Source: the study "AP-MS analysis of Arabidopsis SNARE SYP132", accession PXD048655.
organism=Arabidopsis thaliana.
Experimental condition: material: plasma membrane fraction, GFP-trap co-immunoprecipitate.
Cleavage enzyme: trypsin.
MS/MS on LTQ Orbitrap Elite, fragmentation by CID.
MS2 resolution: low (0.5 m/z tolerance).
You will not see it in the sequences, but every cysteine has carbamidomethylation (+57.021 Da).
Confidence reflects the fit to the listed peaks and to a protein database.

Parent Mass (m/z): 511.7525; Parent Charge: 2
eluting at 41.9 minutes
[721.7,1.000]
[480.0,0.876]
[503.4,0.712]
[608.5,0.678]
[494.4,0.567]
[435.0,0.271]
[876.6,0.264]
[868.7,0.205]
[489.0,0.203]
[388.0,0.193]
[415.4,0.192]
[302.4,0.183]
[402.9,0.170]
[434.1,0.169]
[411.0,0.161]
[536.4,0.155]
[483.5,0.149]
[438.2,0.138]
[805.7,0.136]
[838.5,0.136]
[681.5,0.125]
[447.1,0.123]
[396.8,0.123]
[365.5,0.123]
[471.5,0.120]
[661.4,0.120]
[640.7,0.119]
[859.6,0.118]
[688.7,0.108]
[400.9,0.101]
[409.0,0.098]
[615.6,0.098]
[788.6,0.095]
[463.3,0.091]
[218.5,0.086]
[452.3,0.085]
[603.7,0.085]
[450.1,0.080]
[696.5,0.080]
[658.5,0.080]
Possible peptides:
- GPM(ox)LNEFAK (confidence 0.99)
PTMs: oxidation on M3
Theoretical neutral mass: 1021.4903 Da
Error: +0.2 ppm
Backbone bonds with an ion: 8 of 8
Observed mass: 1021.490 Da
Residues whose order the peaks leave open: none
Annotation: 218.5 y2+; 302.4 b3+; 365.5 y3+; 415.4 b4+; 435.0 y7++; 483.5 y8++; 494.4 y4+; 608.5 y5+; 658.5 b6+; 721.7 y6+; 788.6 b7-NH3+; 805.7 b7+; 859.6 b8-NH3+; 868.7 y7+; 876.6 b8+